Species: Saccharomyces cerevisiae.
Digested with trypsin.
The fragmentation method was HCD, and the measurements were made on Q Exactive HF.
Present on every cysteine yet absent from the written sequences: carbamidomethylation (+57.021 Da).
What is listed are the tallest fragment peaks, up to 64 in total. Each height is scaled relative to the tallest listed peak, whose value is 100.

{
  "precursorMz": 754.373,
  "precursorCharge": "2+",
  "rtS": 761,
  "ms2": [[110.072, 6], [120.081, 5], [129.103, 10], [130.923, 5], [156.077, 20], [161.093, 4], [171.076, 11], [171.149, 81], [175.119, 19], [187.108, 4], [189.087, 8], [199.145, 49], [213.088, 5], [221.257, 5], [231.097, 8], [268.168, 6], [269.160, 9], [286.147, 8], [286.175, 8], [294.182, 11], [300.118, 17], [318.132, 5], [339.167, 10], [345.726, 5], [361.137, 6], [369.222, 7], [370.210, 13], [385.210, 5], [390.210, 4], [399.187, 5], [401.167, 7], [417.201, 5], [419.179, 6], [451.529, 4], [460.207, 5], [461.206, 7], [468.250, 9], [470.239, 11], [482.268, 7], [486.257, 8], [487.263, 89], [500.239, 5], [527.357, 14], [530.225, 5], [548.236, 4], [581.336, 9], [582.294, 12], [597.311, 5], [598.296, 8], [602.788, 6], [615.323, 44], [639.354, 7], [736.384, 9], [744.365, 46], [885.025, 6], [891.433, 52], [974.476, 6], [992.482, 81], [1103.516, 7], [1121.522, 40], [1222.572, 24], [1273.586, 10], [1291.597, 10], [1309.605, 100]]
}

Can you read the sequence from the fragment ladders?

The 2+ precursor at m/z 754.373 corresponds to a neutral mass of 1506.731 Da.

y ions in order from the C-terminus, measured from water plus a proton (19.018):
y1 175.119: +156.101 = R
y3 390.210: +215.091 = a gap consistent with N + T, or Q + S
y4 487.263: +97.053 = P
y5 615.323: +128.060 = Q
y6 744.365: +129.042 = E
y7 891.433: +147.068 = F
y8 992.482: +101.049 = T
y9 1121.522: +129.040 = E
y10 1222.572: +101.050 = T
y11 1309.605: +87.033 = S
Subtracting the last y ion from MH+: 198.13 = perhaps V + V

b ladder (N-terminus first), start = proton (1.007):
b2 199.145: +198.138 = perhaps V + V
b3 286.175: +87.030 = S

Result: <198.138>STETFEQP<215.091>R, incomplete where a mass is shown.

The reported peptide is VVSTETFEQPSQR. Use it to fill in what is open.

- VV: calculated 198.137, observed 198.138
- SQ: calculated 215.091, observed 215.091
Total: 1506.731 Da calculated, 1506.731 Da from the precursor.

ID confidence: very high
Assignments:
175.119 → y(1)+
390.210 → y(3)+
487.263 → y(4)+
615.323 → y(5)+
744.365 → y(6)+
891.433 → y(7)+
992.482 → y(8)+
1121.522 → y(9)+
1222.572 → y(10)+
1309.605 → y(11)+
199.145 → b(2)+
286.175 → b(3)+
470.239 → y(4)-NH3+
597.311 → y(5)-H2O+
598.296 → y(5)-NH3+
974.476 → y(8)-H2O+
1103.516 → y(9)-H2O+
602.788 → y(10)-H2O++
1291.597 → y(11)-H2O+
268.168 → b(3)-H2O+
171.149 → a(2)+
161.093 → int. ST-CO
171.076 → int. ST-H2O
187.108 → int. VS
189.087 → int. ST
213.088 → int. TE-H2O
231.097 → int. TE
300.118 → int. STE-H2O
318.132 → int. STE
417.201 → int. VSTE
419.179 → int. STET
120.081 → immonium F